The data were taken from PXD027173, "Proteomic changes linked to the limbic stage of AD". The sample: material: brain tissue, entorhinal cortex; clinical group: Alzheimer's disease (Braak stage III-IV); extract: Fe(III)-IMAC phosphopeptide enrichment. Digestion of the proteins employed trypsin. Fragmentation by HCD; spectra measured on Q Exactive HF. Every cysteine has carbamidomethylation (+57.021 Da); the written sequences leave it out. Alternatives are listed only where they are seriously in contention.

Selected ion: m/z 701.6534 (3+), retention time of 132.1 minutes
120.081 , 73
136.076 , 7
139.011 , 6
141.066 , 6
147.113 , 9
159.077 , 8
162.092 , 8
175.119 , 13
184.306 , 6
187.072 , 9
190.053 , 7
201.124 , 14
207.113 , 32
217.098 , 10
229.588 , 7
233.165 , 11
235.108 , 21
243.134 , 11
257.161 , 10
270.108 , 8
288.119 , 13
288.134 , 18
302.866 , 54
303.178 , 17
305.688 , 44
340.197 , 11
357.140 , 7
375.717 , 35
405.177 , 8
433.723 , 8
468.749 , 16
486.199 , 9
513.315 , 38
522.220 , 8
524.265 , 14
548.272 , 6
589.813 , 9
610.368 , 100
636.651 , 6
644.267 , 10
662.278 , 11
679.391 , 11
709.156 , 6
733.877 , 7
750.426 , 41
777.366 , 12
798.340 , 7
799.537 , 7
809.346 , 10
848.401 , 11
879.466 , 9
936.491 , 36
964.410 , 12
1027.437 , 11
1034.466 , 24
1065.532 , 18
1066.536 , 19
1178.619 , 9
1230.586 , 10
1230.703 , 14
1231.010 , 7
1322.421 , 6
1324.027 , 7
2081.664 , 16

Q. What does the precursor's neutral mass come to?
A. A neutral mass of 2101.938 Da follows from (m/z − 1.00728) × 3.

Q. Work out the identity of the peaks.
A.
175.119	y1 +R
303.178	y3 +GA
513.315	y5 +PL
257.161	y5 2+
610.368	y6 +P
305.688	y6 2+
777.366	y7 +S[+79.9663]
848.401	y8 +A
1034.466	y10 +GE
235.108	b2 +FS
522.220	b5 +ASE
679.391	y7-H3PO4
340.197	y7-H3PO4 2+
750.426	y8-H3PO4
375.717	y8-H3PO4 2+
879.466	y9-H3PO4
936.491	y10-H3PO4
468.749	y10-H3PO4 2+
1065.532	y11-H3PO4
1178.619	y12-H3PO4
589.813	y12-H3PO4 2+
217.098	b2-H2O
288.134	b3-H2O
662.278	b7-H2O
809.346	b8-H2O
207.113	a2
141.066	int(SA-H2O)
159.077	int(SA)
187.072	int(EG)
243.134	int(LE)
270.108	int(ASE-H2O)
288.119	int(ASE)
120.081	immonium F
1066.536	y11-H3PO4 iso1

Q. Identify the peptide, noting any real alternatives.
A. FSASEASFLEGEAS[+79.9663]PPLGAR [confident]